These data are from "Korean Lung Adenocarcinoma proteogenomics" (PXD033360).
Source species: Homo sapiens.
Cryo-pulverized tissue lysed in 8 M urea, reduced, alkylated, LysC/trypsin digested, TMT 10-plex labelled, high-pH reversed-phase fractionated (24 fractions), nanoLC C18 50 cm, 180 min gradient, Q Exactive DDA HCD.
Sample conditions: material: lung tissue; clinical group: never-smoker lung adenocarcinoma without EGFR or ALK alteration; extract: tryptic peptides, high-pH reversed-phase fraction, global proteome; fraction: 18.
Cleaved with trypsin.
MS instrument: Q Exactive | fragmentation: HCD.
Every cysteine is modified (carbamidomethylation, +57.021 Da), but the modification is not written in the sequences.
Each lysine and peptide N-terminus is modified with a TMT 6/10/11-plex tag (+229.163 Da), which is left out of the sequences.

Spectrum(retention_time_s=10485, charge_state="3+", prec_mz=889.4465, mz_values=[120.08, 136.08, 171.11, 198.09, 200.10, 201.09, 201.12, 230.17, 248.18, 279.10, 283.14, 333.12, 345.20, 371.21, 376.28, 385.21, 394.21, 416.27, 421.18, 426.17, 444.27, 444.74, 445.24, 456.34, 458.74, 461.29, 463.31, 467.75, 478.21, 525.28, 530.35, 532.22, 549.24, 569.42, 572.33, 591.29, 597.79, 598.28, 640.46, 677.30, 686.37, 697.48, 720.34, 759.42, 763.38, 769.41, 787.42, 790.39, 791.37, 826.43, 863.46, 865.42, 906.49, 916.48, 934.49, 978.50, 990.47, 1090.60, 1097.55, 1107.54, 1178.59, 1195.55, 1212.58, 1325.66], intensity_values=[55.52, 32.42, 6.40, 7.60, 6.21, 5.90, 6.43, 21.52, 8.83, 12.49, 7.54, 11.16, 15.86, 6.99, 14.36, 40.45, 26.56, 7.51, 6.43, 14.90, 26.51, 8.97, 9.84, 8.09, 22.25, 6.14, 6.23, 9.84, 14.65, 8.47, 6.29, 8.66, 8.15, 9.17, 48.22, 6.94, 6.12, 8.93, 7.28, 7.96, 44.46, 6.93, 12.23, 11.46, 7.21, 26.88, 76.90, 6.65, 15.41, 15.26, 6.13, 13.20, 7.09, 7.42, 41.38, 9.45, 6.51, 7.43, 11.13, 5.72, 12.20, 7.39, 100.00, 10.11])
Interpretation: DVQNTFYDIVAELGAM(ox)EHAQAV
How sure: 0.90
PTMs: oxidation on M16
Elemental formula: C114[13C]4H181N28[15N]O39S
Intensity explained: 63%
Protein: NADPH--cytochrome P450 reductase (POR, P16435)
Residues whose order the peaks leave open: V10-E17, H18-V22
Marked peaks:
* 1212.58 = b8
* 787.42 = b5
* 120.08 = F immonium
* 572.33 = b3
* 686.37 = b4
* 934.49 = b6
* 136.08 = Y immonium
* 769.41 = b5-H2O
* 444.27 = b2
* 230.17 = intact tag
* 345.20 = b1
* 426.17 = int. FYD
* 865.42 = y9-CH4SO
* 279.10 = int. YD
* 1178.59 = y12-CH4SO
* 759.42 = a5
* 1097.55 = b7
* 1325.66 = b9
* 978.50 = y10-CH4SO
* 525.28 = y5
* 416.27 = a2
* 916.48 = b6-H2O
* 1195.55 = b8-NH3
* 906.49 = a6
* 171.11 = y2-H2O
* 200.10 = int. AQ
* 201.09 = int. AE
* 1107.54 = y11-CH4SO